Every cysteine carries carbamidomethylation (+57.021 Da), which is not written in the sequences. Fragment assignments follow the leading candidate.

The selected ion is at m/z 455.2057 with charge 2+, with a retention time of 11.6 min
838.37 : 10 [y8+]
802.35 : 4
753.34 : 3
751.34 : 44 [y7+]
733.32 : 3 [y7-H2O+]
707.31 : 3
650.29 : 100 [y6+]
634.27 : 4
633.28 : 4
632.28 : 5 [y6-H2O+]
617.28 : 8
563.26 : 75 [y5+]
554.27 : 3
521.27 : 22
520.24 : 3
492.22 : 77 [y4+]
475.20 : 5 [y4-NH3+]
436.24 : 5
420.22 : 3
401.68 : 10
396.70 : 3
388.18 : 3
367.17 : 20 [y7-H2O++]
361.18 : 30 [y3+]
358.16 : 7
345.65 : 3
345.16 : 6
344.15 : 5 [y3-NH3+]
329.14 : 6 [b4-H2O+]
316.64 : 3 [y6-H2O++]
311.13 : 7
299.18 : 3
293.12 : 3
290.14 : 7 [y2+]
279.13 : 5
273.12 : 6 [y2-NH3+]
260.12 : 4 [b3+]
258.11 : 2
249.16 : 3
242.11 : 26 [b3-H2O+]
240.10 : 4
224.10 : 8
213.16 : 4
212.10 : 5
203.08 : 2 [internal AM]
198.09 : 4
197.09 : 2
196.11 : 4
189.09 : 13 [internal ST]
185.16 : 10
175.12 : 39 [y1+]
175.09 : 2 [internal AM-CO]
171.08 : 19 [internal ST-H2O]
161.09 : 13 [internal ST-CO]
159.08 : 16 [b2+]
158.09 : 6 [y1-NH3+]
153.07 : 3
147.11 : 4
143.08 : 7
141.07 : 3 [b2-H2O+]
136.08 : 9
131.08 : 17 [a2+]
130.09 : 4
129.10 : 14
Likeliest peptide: ASTSAMADR, 0.99
Chemical formula: C34H60N12O15S | Intensity explained: 74% | Bond coverage: 8 of 8 | Protein: Cathepsin Z (CTSZ, Q9UBR2) | Organism: Homo sapiens

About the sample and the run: The sample analysed here came from Homo sapiens. Sample details: material: conditioned medium (secretome); treatment: normoxia (21% oxygen); time: 24 h; medium: serum-free DMEM; method: SILAC (heavy R10/K8 and light R0/K0, mixed 1:1); silac mix: bone tropic heavy, parental light. MS/MS fragmentation: HCD.